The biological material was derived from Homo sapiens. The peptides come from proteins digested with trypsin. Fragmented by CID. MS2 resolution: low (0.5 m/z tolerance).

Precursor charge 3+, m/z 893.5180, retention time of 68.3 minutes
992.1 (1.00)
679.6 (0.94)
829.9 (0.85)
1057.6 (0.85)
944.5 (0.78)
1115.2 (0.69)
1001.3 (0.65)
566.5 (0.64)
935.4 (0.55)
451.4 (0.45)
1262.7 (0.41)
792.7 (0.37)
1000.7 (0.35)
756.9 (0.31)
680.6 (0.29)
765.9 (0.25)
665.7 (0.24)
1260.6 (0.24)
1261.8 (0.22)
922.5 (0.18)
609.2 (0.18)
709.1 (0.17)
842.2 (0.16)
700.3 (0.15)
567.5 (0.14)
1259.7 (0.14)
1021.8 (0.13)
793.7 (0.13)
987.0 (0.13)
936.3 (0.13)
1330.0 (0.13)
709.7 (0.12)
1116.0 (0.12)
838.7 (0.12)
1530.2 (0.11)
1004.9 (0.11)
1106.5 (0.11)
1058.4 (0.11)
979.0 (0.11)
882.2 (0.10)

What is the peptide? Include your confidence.
(+304.21)-IREQQEQLSLQQTIIDK(+304.21)
Estimated probability: 99%
Alternative assignments: none

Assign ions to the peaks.
y3	679.6
b11²⁺	829.9
y2	566.5
y1	451.4
y4	792.7
b14²⁺	1000.7
y3 iso1	680.6
b10²⁺	765.9
b8²⁺	665.7
b7²⁺	609.2
b9²⁺	709.1
b9-H2O²⁺	700.3
y2 iso1	567.5
y6	1021.8
y4 iso1	793.7
b8	1330.0

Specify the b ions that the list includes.
b7, b8, b9, b10, b11 and b14.

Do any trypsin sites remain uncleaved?
1 missed: after R2.

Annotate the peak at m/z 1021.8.
m/z 1021.8 is assigned as y6, that is, the last 6 residues (QTIIDK), charge 1+.

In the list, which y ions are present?
y1, y2, y3, y4 and y6.